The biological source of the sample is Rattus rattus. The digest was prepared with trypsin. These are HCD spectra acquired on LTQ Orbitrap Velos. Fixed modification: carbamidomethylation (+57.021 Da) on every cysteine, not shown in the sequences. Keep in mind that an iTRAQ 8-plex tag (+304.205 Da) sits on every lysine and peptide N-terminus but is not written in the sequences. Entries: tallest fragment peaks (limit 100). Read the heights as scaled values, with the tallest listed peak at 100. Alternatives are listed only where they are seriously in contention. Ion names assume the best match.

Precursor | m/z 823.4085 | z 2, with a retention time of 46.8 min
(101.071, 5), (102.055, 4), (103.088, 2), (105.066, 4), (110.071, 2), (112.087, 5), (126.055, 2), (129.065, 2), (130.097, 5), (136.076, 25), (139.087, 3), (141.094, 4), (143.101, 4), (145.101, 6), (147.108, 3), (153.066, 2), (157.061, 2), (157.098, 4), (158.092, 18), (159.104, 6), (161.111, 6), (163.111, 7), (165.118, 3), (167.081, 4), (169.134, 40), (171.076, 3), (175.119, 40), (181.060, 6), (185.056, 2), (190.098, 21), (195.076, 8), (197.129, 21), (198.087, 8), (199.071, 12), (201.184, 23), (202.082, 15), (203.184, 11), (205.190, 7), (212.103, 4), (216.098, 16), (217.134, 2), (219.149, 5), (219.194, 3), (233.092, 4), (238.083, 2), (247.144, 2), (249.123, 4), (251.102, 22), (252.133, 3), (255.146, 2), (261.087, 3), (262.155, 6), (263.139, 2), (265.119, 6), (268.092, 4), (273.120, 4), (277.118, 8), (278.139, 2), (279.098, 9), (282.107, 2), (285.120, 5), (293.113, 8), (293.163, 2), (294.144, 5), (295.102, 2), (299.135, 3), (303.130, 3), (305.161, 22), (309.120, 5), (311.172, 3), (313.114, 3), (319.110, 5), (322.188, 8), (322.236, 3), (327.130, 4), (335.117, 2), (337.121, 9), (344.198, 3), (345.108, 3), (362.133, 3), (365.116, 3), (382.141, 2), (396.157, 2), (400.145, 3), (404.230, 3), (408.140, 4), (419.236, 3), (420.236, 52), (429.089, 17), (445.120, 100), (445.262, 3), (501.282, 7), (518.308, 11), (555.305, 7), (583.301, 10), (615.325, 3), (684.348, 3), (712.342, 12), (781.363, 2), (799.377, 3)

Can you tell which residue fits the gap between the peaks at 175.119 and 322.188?
The residue matching the gap of 147.069 is phenylalanine (F), residue mass 147.068.

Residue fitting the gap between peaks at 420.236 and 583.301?
The observed gap, 163.065, agrees with the residue mass of tyrosine (Y), 163.063.

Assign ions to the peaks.
b1 at 420.24; y1 at 175.12; Imm-Y at 136.08; y2-NH3 at 305.16; y1-NH3 at 158.09; b3 at 712.34; y4 at 518.31; b2 at 583.30; y2 at 322.19; y4-NH3 at 501.28; a2 at 555.31; Imm-R-NH3 at 112.09; Imm-Q at 101.07; int(SQS-H2O) at 285.12; Imm-E at 102.06; int(PVF) at 344.20; int(NPV) at 311.17; a3 at 684.35; b4 at 799.38; int(SNP) at 299.14; y5-NH3 at 615.33; y3-NH3 at 404.23; int(SQS) at 303.13; b4-H2O at 781.36

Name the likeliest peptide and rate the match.
DYESQSNPVFR (confidence 99%)

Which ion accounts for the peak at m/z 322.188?
m/z 322.188 = y2; the last 2 residues (FR), charge 1+.

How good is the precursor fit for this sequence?
Error in ppm: -1.6 (calculated m/z 823.4098).

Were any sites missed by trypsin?
Zero.